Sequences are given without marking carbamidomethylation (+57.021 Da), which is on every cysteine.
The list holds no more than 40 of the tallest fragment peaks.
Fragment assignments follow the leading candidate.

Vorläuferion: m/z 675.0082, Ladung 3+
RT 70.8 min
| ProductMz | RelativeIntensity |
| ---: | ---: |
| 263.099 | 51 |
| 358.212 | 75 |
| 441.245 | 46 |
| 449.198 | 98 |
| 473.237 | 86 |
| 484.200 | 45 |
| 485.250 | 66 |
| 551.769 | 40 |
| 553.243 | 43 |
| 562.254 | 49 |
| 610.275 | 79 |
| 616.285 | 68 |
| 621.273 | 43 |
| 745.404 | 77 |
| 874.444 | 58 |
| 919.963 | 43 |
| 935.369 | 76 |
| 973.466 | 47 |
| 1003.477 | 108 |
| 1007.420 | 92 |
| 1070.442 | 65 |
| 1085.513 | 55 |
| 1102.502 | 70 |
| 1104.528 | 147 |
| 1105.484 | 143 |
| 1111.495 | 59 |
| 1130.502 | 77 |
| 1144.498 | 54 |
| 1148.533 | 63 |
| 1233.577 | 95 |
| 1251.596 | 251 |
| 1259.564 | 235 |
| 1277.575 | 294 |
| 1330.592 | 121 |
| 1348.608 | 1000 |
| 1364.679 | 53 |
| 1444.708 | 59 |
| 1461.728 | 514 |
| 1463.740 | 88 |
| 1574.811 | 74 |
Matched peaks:
1461.728,y12
1251.596,y10
1104.528,y9
1003.477,y8
449.198,b4
1233.577,y10-H2O
473.237,internal FDIP
745.404,y6
358.212,internal PIF
1574.811,y13
485.250,y4
1444.708,y12-NH3
874.444,y7
1364.679,y11
Ranked matches:
#1 SVFDIPIFTEEFLNHSK (0.99)
Molecular formula: C95H139N21O28 | Theoretical neutral mass: 2022.0098 Da | Mass error: -3.5 ppm | Share of listed intensity explained: 37% | Bond coverage: 9 of 16 | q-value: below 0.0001 | Protein's organism: Homo sapiens | Order not fixed by the main ion series: S1-D4, F12-L13, N14-K17

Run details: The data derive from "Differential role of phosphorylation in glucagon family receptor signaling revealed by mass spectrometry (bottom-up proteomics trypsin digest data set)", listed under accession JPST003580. Species of origin: Homo sapiens. Conditions of this sample: strain: FreeStyle 293-F; material: cells; treatment: vehicle (DMSO); time: 10 min. Proteins were digested with trypsin.